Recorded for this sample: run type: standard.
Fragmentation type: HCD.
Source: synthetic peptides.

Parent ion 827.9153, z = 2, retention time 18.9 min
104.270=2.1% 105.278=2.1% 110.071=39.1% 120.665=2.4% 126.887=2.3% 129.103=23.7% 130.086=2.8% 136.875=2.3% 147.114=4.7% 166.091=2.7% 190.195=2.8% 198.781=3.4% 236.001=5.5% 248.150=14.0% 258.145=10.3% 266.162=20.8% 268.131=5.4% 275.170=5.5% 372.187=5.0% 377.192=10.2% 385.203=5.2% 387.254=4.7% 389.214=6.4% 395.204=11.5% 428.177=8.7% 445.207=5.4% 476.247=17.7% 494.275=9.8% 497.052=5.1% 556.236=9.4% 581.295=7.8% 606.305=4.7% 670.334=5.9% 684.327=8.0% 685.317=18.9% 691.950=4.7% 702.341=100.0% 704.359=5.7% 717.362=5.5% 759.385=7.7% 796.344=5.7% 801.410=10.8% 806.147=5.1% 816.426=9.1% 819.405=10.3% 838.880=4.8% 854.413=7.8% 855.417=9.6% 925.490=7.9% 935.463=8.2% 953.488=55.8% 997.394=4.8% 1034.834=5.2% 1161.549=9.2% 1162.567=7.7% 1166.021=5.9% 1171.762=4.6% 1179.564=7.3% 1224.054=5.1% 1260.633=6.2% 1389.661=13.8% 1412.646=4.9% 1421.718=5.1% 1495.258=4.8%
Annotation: 147.11: y(1), 275.17: y(2), 389.21: y(3), 476.25: y(4), 702.34: y(6), 801.41: y(7), 1161.55: y(10), 1260.63: y(11), 1389.66: y(12), 759.39: y(13)++, 266.16: b(2), 395.20: b(3), 494.28: b(4), 581.30: b(5), 854.41: b(7), 953.49: b(8), 1179.56: b(10), 129.10: y(1)-H2O, 130.09: y(1)-NH3, 258.15: y(2)-NH3, 372.19: y(3)-NH3, 684.33: y(6)-H2O, 685.32: y(6)-NH3, 248.15: b(2)-H2O, 377.19: b(3)-H2O, 935.46: b(8)-H2O, 1162.57: b(10)-NH3, 925.49: a(8), 819.41: precursor-NH3++, 428.18: int(PESN), 556.24: int(PESNQ), 110.07: imm(H)
Possible peptides:
1. HKEVSC(+57.02)LVPESNQK - almost certain
Modifications: carbamidomethylation on C6 | Chemical formula: C69H115N21O24S | Calculated mass: 1653.8145 Da | Error: +1.0 ppm | Measured neutral mass: 1653.816 Da